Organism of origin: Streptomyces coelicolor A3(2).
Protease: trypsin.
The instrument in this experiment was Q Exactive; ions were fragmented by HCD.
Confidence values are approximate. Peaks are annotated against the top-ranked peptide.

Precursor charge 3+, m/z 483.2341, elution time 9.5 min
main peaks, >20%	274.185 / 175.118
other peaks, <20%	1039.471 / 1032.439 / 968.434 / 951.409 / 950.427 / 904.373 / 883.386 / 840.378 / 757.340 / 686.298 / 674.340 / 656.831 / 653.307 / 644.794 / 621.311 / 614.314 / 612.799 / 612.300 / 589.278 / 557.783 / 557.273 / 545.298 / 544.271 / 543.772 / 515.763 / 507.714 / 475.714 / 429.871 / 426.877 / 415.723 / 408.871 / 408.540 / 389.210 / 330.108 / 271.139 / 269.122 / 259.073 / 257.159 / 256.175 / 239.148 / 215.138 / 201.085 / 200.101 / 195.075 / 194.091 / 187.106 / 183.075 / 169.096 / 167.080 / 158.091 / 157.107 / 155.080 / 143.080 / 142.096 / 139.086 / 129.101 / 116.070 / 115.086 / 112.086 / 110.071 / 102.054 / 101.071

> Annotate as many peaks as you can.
[(175.118, "y1"), (274.185, "y2"), (389.210, "y3"), (545.298, "y5"), (674.340, "y6"), (415.723, "y7²⁺"), (515.763, "y9²⁺"), (589.278, "y10²⁺"), (653.307, "y11²⁺"), (143.080, "b2"), (271.139, "b3"), (157.107, "y1-H2O"), (158.091, "y1-NH3"), (256.175, "y2-H2O"), (257.159, "y2-NH3"), (621.311, "y11-CH4SO²⁺"), (644.794, "y11-NH3²⁺"), (115.086, "a2"), (183.075, "internal AE-H2O"), (200.101, "internal AQ"), (201.085, "internal AE"), (101.071, "immonium Q"), (102.054, "immonium E"), (112.086, "immonium R-NH3")]

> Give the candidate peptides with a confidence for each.
#1 AAQM(+15.99)AEREGVDVR, probability 0.99